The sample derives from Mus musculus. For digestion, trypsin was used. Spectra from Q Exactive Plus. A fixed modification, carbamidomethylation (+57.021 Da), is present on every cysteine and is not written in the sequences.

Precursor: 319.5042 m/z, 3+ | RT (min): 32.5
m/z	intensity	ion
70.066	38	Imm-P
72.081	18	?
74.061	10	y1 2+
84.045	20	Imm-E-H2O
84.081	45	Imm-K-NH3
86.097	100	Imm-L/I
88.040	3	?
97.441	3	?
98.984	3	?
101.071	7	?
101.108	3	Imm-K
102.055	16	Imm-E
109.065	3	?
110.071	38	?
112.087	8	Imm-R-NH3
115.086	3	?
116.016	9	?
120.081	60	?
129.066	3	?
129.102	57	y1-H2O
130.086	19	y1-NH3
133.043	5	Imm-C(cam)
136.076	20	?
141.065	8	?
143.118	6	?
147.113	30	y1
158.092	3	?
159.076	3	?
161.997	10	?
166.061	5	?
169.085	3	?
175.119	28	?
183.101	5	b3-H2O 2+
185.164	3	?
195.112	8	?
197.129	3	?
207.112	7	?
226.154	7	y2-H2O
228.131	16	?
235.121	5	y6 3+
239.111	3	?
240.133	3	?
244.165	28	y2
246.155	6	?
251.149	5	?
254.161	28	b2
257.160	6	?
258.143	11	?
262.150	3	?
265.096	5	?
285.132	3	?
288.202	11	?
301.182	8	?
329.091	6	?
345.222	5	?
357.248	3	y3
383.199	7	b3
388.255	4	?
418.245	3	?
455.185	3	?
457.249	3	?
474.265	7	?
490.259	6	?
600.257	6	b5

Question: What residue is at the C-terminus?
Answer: Lysine (K).

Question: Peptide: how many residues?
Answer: 8 amino acid residues.

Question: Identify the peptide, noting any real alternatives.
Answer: RPEGCLPK (prob. 95%)